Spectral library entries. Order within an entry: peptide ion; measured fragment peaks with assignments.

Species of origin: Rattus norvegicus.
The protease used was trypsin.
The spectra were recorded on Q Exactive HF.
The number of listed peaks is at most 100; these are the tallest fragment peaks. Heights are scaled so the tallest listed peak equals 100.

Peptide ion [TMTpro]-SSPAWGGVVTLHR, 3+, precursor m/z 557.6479
110.071 48 Imm-H
115.087 2
120.081 12
136.076 11
141.102 2 int(PA-CO)
158.092 3 y(1)-NH3+
159.092 100 Imm-W
169.097 2 int(PA)
170.060 4
173.128 2 int(VT-CO)
175.119 21 y(1)+
187.087 6
201.123 3 int(VT)
214.119 2 int(GGV)
230.170 5
233.180 2
244.108 3 int(WG)
252.145 4
263.139 35
284.103 2
295.151 7 y(2)-NH3+
301.130 4 int(WGG)
305.215 7 tag ion
312.178 7 y(2)+
323.225 7
355.177 2 int(PAW)
359.170 2
372.204 2
388.289 3
408.237 2 y(3)-NH3+
425.262 7 y(3)+
426.202 2
440.283 9
442.274 4
451.283 4 a(2)+
451.320 11
461.268 14 b(2)-H2O+
478.276 3
479.279 43 b(2)+
508.341 2
509.281 3 y(4)-NH3+
514.331 2
522.358 2
526.310 30 y(4)+
548.337 5 a(3)+
576.332 4 b(3)+
581.359 2
605.337 3
608.351 4 y(5)-NH3+
619.374 27 a(4)+
625.379 43 y(5)+
646.366 5
647.369 87 b(4)+
651.435 2
664.380 2
704.391 3
724.446 9 y(6)+
737.518 2
761.412 9
764.440 2 y(7)-NH3+
781.468 32 y(7)+
805.453 6 a(5)+
820.479 2 y(8)-H2O+
821.463 7 y(8)-NH3+
833.447 8 b(5)+
838.489 87 y(8)+
862.473 3 a(6)+
876.530 2
881.547 3
890.469 10 b(6)+
895.435 3
907.622 5
919.493 3 a(7)+
920.459 2
947.491 21 b(7)+
954.553 2
992.488 6
1007.542 9 y(9)-NH3+
1008.670 10
1013.586 2
1015.599 3
1017.606 6
1024.569 18 y(9)+
1036.665 67
1046.559 2 b(8)+
1061.648 4
1088.639 6
1091.644 4
1095.606 5 y(10)+
1097.592 2
1113.686 5
1129.733 3
1145.729 23
1173.724 61
1216.767 9
1223.708 3
1244.761 17
1251.701 2
1379.830 5
1565.811 11
P(correct): 0.99

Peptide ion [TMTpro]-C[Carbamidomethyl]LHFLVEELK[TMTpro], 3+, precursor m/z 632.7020
110.071 35 Imm-H
120.081 13 Imm-F
136.076 2
185.165 1
201.123 1 int(VE-CO)
229.118 1 int(VE)
230.170 4
233.165 3 int(FL-CO)
233.180 1
261.160 3 int(FL)
285.135 1 int(HF)
305.214 3 tag ion
323.225 2
343.699 2
357.696 4
388.288 2
431.230 2
451.320 23 y(1)+
465.245 12 b(1)+
487.320 2
550.334 5 a(2)+
564.404 14 y(2)+
577.325 1
578.329 33 b(2)+
675.434 4 y(3)-H2O+
687.393 54 a(3)+
693.447 13 y(3)+
715.388 100 b(3)+
774.469 1
804.478 5 y(4)-H2O+
822.489 22 y(4)+
834.462 15 a(4)+
862.456 49 b(4)+
921.557 16 y(5)+
947.545 7 a(5)+
975.540 24 b(5)+
1034.641 8 y(6)+
1046.613 3 a(6)+
1074.609 7 b(6)+
1181.709 3 y(7)+
1203.652 6 b(7)+
1263.786 1
1332.694 4 b(8)+
1734.955 1
1738.966 4
P(correct): 0.99

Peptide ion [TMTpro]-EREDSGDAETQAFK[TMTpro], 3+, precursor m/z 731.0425
110.071 6
119.082 3
120.081 8 Imm-F
138.055 3
155.082 2
175.119 2
185.092 2
201.087 3 int(AE)
212.103 2 int(TQ-H2O)
230.114 5 int(TQ)
230.170 10
232.177 2
233.180 5
284.125 2
299.698 2 y(2)++
301.151 3 int(TQA)
305.215 8 tag ion
323.225 10
388.288 6
390.241 3
434.257 2 b(1)+
437.251 3
440.263 2
450.318 2
451.320 40 y(1)+
498.258 2
513.305 3
536.300 5
538.254 2 b(7)-H2O++
598.389 44 y(2)+
669.426 41 y(3)+
677.304 2
679.312 2
680.308 2
697.329 2
699.415 2
762.444 3
780.459 8 y(4)-NH3+
797.483 10 y(4)+
817.404 4 b(4)-NH3+
834.428 32 b(4)+
898.532 11 y(5)+
904.432 2 b(5)-NH3+
933.373 9
936.384 5
938.391 8
996.495 5
1021.522 3
1027.573 3 y(6)+
1076.482 7 b(7)-NH3+
1093.509 88 b(7)+
1098.613 12 y(7)+
1138.470 6
1147.523 3 b(8)-NH3+
1164.548 13 b(8)+
1265.594 18 a(9)+
1276.566 2 b(9)-NH3+
1293.589 53 b(9)+
1349.622 5
1350.610 6
1357.694 4 y(10)+
1366.642 8 a(10)+
1366.656 4
1376.627 21 b(10)-H2O+
1394.639 30 b(10)+
1411.665 12
1438.620 3
1476.689 4
1478.672 5
1494.700 21 a(11)+
1504.684 17 b(11)-H2O+
1522.695 45 b(11)+
1548.719 2
1565.739 10 a(12)+
1575.723 3 b(12)-H2O+
1593.732 30 b(12)+
1712.810 7 a(13)+
1740.803 11 b(13)+
1756.859 3
1757.822 2
1851.823 2
1863.870 2
1870.842 11
1874.870 3
1879.873 18
1883.874 2
1886.902 7
1943.935 2
1958.944 4
1961.952 5
1995.942 2
2000.955 3
2016.969 37
2030.977 56
2034.991 100
2060.981 3
2064.998 3
2130.067 3
2173.093 19
2191.116 93 parent+
P(correct): 0.99

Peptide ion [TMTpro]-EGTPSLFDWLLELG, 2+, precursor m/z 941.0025
120.081 14 Imm-F
136.076 2
138.055 2
159.092 59 Imm-W
175.119 1
183.149 1
184.073 5
189.124 2 y(2)+
197.128 3
199.180 2 int(LL-CO)
204.087 1
213.087 1
215.139 2 int(LE-CO)
225.124 2 int(LE-H2O)
227.176 2 int(LL)
230.170 2
243.134 6 int(LE)
248.194 1
251.204 3
263.103 3 int(FD)
272.175 2 int(WL-CO)
274.119 3 int(DW-CO)
300.157 1 y(3)-H2O+
300.171 2 int(WL)
302.114 5 int(DW)
305.215 3 tag ion
323.226 1
347.254 2
348.257 34
356.218 2 int(LLE)
366.267 4
376.188 3 int(LFD)
388.288 1
392.247 2
415.198 2 int(DWL)
418.299 3
422.249 1
431.254 2 y(4)+
434.257 5 b(1)+
446.233 1
449.182 2 int(FDW)
451.320 4
487.794 1
491.279 2 b(2)+
548.300 2
560.271 12 int(PSLFD)
564.331 3 a(3)+
574.317 2 b(3)-H2O+
592.326 37 b(3)+
598.389 1
646.838 2
703.377 1
726.380 2
746.353 3 int(PSLFDW)
748.417 5 a(5)+
758.400 14 b(5)-H2O+
776.411 21 b(5)+
795.421 1
861.502 6 a(6)+
871.485 22 b(6)-H2O+
889.495 31 b(6)+
1009.576 1
1036.563 17 b(7)+
1045.619 1
1133.579 10 b(8)-H2O+
1151.591 100 b(8)+
1309.677 7 a(9)+
1319.659 2 b(9)-H2O+
1321.702 3
1337.671 21 b(9)+
1450.750 2 b(10)+
P(correct): 0.99